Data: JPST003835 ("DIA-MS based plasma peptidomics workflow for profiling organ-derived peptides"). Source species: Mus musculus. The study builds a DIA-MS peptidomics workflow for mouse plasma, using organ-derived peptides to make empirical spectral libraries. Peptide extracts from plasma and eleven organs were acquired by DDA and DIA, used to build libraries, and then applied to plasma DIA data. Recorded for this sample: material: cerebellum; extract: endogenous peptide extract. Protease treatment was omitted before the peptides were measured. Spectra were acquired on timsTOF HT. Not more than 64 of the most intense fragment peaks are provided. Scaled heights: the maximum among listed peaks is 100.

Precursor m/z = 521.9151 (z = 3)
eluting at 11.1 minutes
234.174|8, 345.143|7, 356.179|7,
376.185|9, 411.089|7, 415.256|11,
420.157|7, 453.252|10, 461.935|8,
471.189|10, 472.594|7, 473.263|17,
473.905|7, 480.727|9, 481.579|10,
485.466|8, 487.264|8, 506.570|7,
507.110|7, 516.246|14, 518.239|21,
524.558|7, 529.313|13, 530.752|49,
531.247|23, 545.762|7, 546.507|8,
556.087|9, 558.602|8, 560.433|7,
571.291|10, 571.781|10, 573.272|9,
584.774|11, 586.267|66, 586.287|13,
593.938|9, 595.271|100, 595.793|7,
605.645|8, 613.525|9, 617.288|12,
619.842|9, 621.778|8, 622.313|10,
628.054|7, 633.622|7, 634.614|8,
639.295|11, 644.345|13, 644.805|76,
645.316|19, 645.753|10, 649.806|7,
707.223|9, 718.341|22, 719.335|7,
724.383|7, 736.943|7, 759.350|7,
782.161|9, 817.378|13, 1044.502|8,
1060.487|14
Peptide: GAFVETDDAERKPE (probable)
Mods: none | Monoisotopic mass: 1562.7213 Da | Error: +1.4 ppm | Explained intensity: 42% | Backbone bonds with an ion: 5 of 13 | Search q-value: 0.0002 | Order not shown by the fragments: G1-A2, T6-E10, R11-E14
Peaks accounted for:
529.31  y4
1060.49  y9
530.75  y9++
595.27  y10++
644.81  y11++
718.34  y12++
356.18  y3-NH3
586.27  y10-H2O++
516.25  p-NH3+++
376.19  int. FVE